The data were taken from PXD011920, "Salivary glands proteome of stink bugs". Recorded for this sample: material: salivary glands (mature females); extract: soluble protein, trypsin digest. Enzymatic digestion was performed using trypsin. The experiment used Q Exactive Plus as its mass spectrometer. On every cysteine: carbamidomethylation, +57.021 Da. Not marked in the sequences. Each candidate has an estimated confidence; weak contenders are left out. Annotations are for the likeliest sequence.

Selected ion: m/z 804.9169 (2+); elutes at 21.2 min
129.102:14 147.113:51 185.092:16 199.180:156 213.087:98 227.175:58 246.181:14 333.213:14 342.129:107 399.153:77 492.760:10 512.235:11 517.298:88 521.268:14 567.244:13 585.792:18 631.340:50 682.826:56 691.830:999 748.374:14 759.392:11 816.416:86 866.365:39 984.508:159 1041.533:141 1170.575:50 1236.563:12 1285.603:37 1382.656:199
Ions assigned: 147.113 is y1 +K, 246.181 is y2 +V, 333.213 is y3 +S, 517.298 is y5 +PS, 631.340 is y6 +N, 759.392 is y7 +Q, 816.416 is y8 +G, 984.508 is y10 +PA, 492.760 is y10++, 1041.533 is y11 +G, 521.268 is y11++, 1170.575 is y12 +E, 585.792 is y12++, 1285.603 is y13 +D, 1382.656 is y14 +P, 691.830 is y14++, 748.374 is y15++ +I, 227.175 is b2 +II, 129.102 is y1-H2O, 682.826 is y14-H2O++, 199.180 is a2, 185.092 is internal-PS, 213.087 is internal-PD, 342.129 is internal-PDE, 399.153 is internal-PDEG, 567.244 is internal-PDEGPA
Candidate: IIPDEGPAGQNPSSVK (almost certain, 99%)
Modified residues: none | Elemental formula: C69H113N19O25 | Monoisotopic mass: 1607.8155 Da | Share of listed intensity explained: 98% | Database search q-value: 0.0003 | Order taken from the database: P7-A8, P12-S13